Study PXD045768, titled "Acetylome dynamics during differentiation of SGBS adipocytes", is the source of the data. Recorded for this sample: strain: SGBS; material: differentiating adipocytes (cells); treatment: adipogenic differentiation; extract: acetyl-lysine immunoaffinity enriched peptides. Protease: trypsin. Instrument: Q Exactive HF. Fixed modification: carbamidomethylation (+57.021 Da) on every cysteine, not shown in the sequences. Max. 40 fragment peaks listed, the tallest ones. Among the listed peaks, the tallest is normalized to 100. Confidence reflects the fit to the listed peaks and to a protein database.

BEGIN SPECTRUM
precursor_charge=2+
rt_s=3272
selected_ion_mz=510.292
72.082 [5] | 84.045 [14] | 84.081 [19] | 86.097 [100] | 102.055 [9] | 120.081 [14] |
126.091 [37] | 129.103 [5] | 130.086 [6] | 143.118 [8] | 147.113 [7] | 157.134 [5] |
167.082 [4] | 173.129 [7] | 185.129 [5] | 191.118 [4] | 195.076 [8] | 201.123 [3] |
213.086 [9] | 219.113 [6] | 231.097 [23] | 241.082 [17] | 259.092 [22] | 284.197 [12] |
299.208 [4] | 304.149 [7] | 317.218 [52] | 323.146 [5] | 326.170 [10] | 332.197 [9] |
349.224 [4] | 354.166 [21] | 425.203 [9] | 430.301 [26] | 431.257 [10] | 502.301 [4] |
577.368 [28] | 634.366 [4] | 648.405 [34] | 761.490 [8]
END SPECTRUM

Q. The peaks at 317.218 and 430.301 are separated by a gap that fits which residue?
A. Gap 113.083: leucine or isoleucine (L/I), residue mass 113.084.

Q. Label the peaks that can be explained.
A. [(147.113, "y1"), (317.218, "y2"), (430.301, "y3"), (577.368, "y4"), (648.405, "y5"), (761.490, "y6"), (259.092, "b2"), (129.103, "y1-H2O"), (130.086, "y1-NH3"), (299.208, "y2-H2O"), (241.082, "b2-H2O"), (354.166, "b3-H2O"), (425.203, "b4-H2O"), (102.055, "a1"), (231.097, "a2"), (157.134, "int. IA-CO"), (185.129, "int. IA"), (191.118, "int. AF-CO"), (219.113, "int. AF"), (284.197, "int. LK[+42.0106]"), (332.197, "int. IAF"), (502.301, "int. AFLK[+42.0106]"), (84.045, "Imm-E-H2O"), (84.081, "Imm-K-NH3"), (86.097, "Imm-L/I"), (120.081, "Imm-F"), (126.091, "Imm-K(ac)-NH3"), (143.118, "Imm-K(ac)")]

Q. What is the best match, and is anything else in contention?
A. EEIAFLK[+42.0106]K
Probability: 0.99

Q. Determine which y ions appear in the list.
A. y1, y2, y3, y4, y5 and y6.